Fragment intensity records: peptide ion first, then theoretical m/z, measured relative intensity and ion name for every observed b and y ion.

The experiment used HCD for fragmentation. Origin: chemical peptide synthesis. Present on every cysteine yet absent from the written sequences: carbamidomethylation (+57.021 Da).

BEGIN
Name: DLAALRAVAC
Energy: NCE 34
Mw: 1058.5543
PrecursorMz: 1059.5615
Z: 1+
质荷比, 相对强度, 归属
944.5346, 100, y9
371.1925, 63, b4
300.1554, 51, b3
640.3777, 33, b6
881.5203, 32, b9
484.2766, 19, b5
229.1183, 14, b2
810.4832, 10, b8
250.0856, 9, y2
711.4148, 9, b7
576.2922, 8, y5
179.0485, 7, y1
689.3763, 5, y6
760.4134, 5, y7
831.4506, 5, y8
420.1911, 3, y4
349.1540, 2, y3
END

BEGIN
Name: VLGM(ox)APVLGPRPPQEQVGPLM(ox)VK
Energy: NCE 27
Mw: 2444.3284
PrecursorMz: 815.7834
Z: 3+
质荷比, 相对强度, 归属
979.5482, 100, y18++
824.9456, 37, y15++
1117.0952, 36, y21++
1015.0668, 25, y19++
881.4876, 17, y16++
488.2537, 15, b5
213.1598, 11, b2
796.4349, 10, y14++
417.2166, 9, b4
797.4590, 9, b8
270.1812, 7, b3
660.3749, 5, y6
931.0219, 4, y17++
1088.5845, 4, y20++
585.3065, 3, b6
684.3749, 3, b7
603.3535, 2, y5
669.8579, 2, y12++
759.4433, 2, y7
1173.6372, 2, y22++
393.2166, 1, y3
854.4804, 1, b9
970.5248, 1, b19++
1338.7086, 1, y12
END

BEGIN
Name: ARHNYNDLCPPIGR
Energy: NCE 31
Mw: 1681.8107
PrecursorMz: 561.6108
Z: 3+
质荷比, 相对强度, 归属
539.3300, 100, y5
436.1939, 87, b7++
699.3607, 31, y6
871.3806, 29, b7
270.1686, 25, y5++
442.2773, 22, y4
984.4646, 18, b8
492.7359, 15, b8++
378.6805, 10, b6++
479.2473, 9, b4
572.7513, 6, b9++
812.4447, 6, y7
321.6590, 5, b5++
642.3107, 5, b5
1144.4952, 5, b9
350.1840, 4, y6++
365.2044, 4, b3
756.3536, 4, b6
927.4717, 4, y8
221.6423, 3, y4++
228.1455, 3, b2
240.1273, 3, b4++
175.1190, 2, y1
232.1404, 1, y2
END

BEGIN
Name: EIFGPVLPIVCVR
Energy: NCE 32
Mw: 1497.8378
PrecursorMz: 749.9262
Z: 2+
质荷比, 相对强度, 归属
743.4233, 100, y6
1052.6285, 30, y9
1109.6499, 26, y10
856.5073, 24, y7
243.1339, 15, b2
1256.7184, 13, y11
526.8179, 5, y9++
955.5757, 5, y8
434.2180, 4, y3
175.1190, 3, y1
428.7573, 3, y7++
533.2864, 3, y4
643.3450, 3, b6
447.2238, 2, b4
646.3705, 2, y5
390.2024, 1, b3
756.4291, 1, b7
END

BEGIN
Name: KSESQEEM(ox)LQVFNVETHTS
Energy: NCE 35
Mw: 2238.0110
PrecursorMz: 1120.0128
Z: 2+
质荷比, 相对强度, 归属
344.1565, 100, y3
445.2041, 53, y4
574.2467, 39, y5
934.4265, 38, y8
689.3101, 30, b6
787.3581, 30, y7
1078.4722, 30, b9
818.3527, 28, b7
560.2675, 25, b5
1206.5306, 23, b10
1033.4949, 21, y9
673.3151, 20, y6
965.3881, 17, b8
1161.5535, 17, y10
216.1343, 15, b2
345.1768, 15, b3
603.7690, 12, b10++
END

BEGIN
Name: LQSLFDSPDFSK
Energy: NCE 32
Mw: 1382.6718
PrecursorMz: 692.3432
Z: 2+
质荷比, 相对强度, 归属
1142.5364, 100, y10
242.1499, 71, b2
942.4203, 57, y8
680.3250, 54, y6
593.2930, 52, y5
795.3519, 38, y7
329.1819, 28, b3
1055.5044, 21, y9
381.2133, 19, y3
234.1448, 10, y2
147.1128, 4, y1
496.2402, 4, y4
442.2660, 2, b4
1270.5950, 2, y11
471.7138, 1, y8++
END

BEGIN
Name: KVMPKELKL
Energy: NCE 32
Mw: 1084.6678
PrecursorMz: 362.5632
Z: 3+
质荷比, 相对强度, 归属
260.1969, 100, y2
727.4713, 82, y6
132.1019, 59, y1
364.2393, 59, y6++
373.2809, 29, y3
502.3235, 29, y4
630.4185, 24, y5
359.2112, 18, b3
228.1707, 12, b2
429.7595, 12, y7++
456.2639, 12, b4
END

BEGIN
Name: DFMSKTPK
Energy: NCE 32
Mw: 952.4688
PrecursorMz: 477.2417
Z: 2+
质荷比, 相对强度, 归属
691.3807, 100, y6
560.3402, 77, y5
244.1656, 74, y2
263.1026, 64, b2
147.1128, 32, y1
345.2133, 31, y3
419.7282, 25, y7++
346.1940, 21, y6++
473.3082, 9, y4
710.3178, 9, b6
394.1431, 7, b3
481.1751, 4, b4
609.2701, 2, b5
838.4492, 2, y7
END